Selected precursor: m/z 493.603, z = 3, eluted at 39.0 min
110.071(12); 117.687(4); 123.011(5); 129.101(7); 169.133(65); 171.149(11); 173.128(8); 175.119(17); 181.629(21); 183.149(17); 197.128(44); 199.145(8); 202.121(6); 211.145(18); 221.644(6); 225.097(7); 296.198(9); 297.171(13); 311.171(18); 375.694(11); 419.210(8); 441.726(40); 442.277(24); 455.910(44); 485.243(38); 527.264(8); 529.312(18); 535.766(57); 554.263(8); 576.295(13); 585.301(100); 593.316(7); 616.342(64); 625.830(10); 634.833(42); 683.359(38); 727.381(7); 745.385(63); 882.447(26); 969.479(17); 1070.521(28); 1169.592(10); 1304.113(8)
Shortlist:
1. LPVVTSHESSPVAR (confidence 99%)
Modified residues: none | Formula: C64H107N19O21 | Monoisotopic mass: 1477.7889 Da | Intensity explained: 87% | Backbone bonds with an ion: 11 of 13 | Protein: Serine/threonine-protein phosphatase 2A 55 kDa regulatory subunit B (At1g51690, A0A178WBC1) | Species: Arabidopsis thaliana | Residues the ladder does not order: P11-A13
Matched peaks:
- 585.301: y11^2
- 169.133: internal PV-CO
- 616.342: y6
- 745.385: y7
- 535.766: y10^2
- 197.128: internal PV
- 455.910: y13^3
- 634.833: y12^2
- 441.726: y8^2
- 485.243: y9^2
- 683.359: y13^2
- 1070.521: y10
- 882.447: y8
- 442.277: y4
- 211.145: b2
- 529.312: y5
- 183.149: a2
- 969.479: y9
- 175.119: y1
- 576.295: y11-H2O^2
- 110.071: Imm-H
- 171.149: internal VV-CO
- 1169.592: y11
- 625.830: y12-H2O^2
- 296.198: internal PVV
- 199.145: internal VV
- 225.097: internal SH
- 727.381: y7-H2O
- 221.644: y4^2

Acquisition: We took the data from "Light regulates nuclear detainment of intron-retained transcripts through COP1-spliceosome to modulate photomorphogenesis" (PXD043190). Sample source (organism): Arabidopsis thaliana. Digestion enzyme: trypsin. Mass spectrometer Orbitrap Fusion, fragmentation HCD.